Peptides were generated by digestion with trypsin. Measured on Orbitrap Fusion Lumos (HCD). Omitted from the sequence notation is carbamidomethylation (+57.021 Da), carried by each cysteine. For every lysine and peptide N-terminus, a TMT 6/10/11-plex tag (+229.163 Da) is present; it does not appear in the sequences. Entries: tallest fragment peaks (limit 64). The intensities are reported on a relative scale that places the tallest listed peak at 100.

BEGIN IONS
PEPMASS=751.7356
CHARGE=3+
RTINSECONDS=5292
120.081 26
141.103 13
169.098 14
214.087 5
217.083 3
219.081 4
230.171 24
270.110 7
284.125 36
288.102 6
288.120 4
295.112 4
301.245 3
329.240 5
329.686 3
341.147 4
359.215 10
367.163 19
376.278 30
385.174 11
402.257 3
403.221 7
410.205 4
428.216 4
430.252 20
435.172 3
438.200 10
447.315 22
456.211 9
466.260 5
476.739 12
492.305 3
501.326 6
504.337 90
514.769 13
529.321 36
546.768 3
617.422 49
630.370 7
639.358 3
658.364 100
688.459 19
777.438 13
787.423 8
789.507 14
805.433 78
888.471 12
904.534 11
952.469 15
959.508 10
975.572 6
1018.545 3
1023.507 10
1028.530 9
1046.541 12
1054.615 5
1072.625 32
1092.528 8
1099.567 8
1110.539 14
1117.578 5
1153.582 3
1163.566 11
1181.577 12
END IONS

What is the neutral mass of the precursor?
2252.185 Da. Working: subtract the proton mass 1.00728 from the m/z, then multiply by 3.

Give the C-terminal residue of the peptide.
Lysine, i.e. K.

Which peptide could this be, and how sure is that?
EAVEFM(ox)ASAPADTALGAK, very strong, 99%

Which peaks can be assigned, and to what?
y1 at 376.278, y2 at 447.315, y3 at 504.337, y4 at 617.422, y5 at 688.459, y6 at 789.507, y7 at 904.534, y8 at 975.572, y9 at 1072.625, b1 at 359.215, b2 at 430.252, b3 at 529.321, b4 at 658.364, b5 at 805.433, b6 at 952.469, b7 at 1023.507, b8 at 1110.539, b9 at 1181.577, y9-H2O at 1054.615, b5-H2O at 787.423, b6-CH4SO at 888.471, b7-CH4SO at 959.508, b8-CH4SO at 1046.541, b8-H2O at 1092.528, b9-CH4SO at 1117.578, b9-H2O at 1163.566, a2 at 402.257, a3 at 501.326, a4 at 630.370, a5 at 777.438, a9 at 1153.582, internal-AP-CO at 141.103, internal-AP at 169.098, internal-DT at 217.083, internal-M(ox)A at 219.081, internal-ADT-H2O at 270.110, internal-PAD at 284.125, internal-ADT at 288.120, internal-FM(ox) at 295.112, internal-PADT at 385.174, internal-PADTA at 456.211, imm(F) at 120.081, whole tag at 230.171